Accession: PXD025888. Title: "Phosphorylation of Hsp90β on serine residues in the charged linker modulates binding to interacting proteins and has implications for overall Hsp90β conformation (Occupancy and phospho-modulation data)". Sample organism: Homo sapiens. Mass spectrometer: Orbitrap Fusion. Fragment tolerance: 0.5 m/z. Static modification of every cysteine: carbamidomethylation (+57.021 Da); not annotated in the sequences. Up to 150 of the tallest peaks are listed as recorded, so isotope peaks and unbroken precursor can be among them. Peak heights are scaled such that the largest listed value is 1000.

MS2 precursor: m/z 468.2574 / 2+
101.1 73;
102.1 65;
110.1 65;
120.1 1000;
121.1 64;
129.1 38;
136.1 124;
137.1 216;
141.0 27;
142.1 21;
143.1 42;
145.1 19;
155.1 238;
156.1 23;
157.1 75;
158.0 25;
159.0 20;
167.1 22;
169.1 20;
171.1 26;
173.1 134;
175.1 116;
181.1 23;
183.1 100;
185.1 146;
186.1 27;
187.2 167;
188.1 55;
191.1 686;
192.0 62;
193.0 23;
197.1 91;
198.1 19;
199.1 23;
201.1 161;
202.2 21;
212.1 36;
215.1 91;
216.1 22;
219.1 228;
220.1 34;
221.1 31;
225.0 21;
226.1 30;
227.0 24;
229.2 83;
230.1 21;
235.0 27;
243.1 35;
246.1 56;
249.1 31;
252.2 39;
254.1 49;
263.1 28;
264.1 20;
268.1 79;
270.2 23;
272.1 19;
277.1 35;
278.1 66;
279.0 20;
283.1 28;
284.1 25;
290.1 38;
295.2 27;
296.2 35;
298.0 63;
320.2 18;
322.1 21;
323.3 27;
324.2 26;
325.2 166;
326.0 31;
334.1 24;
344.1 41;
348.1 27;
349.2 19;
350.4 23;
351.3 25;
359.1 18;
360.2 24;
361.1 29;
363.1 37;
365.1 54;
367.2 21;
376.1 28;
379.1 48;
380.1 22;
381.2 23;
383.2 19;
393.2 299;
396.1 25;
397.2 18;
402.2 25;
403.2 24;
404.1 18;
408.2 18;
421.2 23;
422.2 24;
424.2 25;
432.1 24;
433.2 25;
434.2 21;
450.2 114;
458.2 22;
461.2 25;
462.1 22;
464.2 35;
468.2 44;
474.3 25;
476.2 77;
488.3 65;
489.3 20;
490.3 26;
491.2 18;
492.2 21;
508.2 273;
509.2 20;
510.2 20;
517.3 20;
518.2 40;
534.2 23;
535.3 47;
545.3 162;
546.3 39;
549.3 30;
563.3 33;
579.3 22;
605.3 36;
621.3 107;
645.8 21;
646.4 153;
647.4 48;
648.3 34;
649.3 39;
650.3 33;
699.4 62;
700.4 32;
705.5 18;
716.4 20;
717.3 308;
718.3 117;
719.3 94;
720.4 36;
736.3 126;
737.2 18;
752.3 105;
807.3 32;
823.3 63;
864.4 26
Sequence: AFATGYGLK(+8.01)
How sure: very high, 99%
Other contenders: none found
Mods: a heavy SILAC label on K9
Backbone bonds with an ion: 8 of 8
Precursor neutral mass: 934.500 Da
Ions assigned: F immonium at 120.1; Y immonium at 136.1; y1-H2O at 137.1; y1 at 155.1; a2 at 191.1; b2-H2O at 201.1; b2 at 219.1; y2 at 268.1; b3 at 290.1; y3 at 325.2; y4 at 488.3; y4 13C at 489.3; y5 at 545.3; y5 13C at 546.3; y6 at 646.4; y6 13C at 647.4; y7-H2O at 699.4; y7 at 717.3; y7 13C at 718.3; y8 at 864.4